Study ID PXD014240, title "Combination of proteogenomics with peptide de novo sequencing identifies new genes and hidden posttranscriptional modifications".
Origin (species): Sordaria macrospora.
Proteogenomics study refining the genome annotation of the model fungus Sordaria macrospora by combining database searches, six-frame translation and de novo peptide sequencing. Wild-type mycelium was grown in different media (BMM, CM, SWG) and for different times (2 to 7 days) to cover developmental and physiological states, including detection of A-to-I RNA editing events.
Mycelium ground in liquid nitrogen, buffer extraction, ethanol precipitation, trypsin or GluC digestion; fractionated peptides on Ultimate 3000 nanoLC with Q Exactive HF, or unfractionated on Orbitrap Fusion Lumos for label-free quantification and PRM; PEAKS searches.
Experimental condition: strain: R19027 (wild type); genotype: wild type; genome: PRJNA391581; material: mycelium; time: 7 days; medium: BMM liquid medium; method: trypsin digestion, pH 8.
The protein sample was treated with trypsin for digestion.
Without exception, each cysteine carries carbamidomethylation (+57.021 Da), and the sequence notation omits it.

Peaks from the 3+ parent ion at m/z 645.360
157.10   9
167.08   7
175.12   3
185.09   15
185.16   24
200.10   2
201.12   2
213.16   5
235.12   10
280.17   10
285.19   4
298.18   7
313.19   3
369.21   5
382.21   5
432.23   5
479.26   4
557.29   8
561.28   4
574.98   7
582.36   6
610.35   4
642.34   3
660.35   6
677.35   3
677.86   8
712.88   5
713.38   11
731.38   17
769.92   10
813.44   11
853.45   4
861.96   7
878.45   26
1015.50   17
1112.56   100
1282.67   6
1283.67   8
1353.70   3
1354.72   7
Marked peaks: 175.12 (y1 +R); 432.23 (y3 +WA); 561.28 (y4 +E); 660.35 (y5 +V); 731.38 (y6 +A); 878.45 (y7 +F); 1015.50 (y8 +H); 1112.56 (y9 +P); 1282.67 (y11 +GL); 1353.70 (y12 +A); 677.35 (y12++); 712.88 (y13++ +A); 213.16 (b2 +LV); 642.34 (y5-H2O); 713.38 (y6-H2O); 185.16 (a2); 157.10 (internal-PS-CO); 167.08 (internal-PS-H2O); 185.09 (internal-PS); 200.10 (internal-AAG); 201.12 (internal-SL); 235.12 (internal-PH); 280.17 (internal-PSL-H2O); 298.18 (internal-PSL); 313.19 (internal-LAAG); 369.21 (internal-PSLA); 1283.67 (y11 isotope)
Assignment: LVPSLAAGLPHFAVEWAR [99%]
PTMs: none | Chemical formula: C92H140N24O22 | Intensity explained: 79% | Bonds covered: 12 of 17 | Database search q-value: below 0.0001 | Organism: Sordaria macrospora | Precursor neutral mass: 1933.058 Da | Residues whose order the peaks leave open: L1-V2, P3-L5, G8-L9, W16-A17